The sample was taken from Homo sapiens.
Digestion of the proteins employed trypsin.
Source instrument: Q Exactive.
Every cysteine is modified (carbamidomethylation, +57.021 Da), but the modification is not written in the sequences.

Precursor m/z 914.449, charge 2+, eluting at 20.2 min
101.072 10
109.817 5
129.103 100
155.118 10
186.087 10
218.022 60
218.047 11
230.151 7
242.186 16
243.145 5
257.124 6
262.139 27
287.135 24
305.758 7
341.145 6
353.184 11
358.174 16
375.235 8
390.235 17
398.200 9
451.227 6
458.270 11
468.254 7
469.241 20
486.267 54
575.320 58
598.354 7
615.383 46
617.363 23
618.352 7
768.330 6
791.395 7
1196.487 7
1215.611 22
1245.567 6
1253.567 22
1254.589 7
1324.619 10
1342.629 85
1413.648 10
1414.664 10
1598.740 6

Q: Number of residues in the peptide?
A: Number of residues: 17.

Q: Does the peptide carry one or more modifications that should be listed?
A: Yes, as follows: deamidation on N16.

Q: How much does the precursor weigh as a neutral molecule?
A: 1826.883 Da, found by subtracting 1.00728 from the m/z and multiplying the difference by 2.

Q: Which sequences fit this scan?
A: KTGQAPGFSYTDANKN[Deamidated]K
How sure: secure, 98%
Other contenders: none

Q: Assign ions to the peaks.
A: {"y2": 262.139, "y3": 390.235, "y5": 575.320, "y7": 791.395, "y11": 1245.567, "y12": 1342.629, "y13": 1413.648, "y15": 1598.740, "b2": 230.151, "b5": 486.267, "b12": 1253.567, "b13": 1324.619, "y1-H2O": 129.103, "b4-NH3": 398.200, "b5-H2O": 468.254, "b5-NH3": 469.241, "a5": 458.270, "internal-GQ": 186.087, "internal-NK": 243.145, "internal-GQA": 257.124, "internal-TGQ": 287.135, "internal-NKN[Deamidated]": 358.174, "Imm-Q": 101.072}

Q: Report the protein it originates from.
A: Cytochrome c (CYCS, P62894, Bos taurus), residues 40 to 56.

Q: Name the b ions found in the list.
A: b2, b5, b12 and b13.

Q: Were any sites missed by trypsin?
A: The sequence shows 2: after K1 and K15.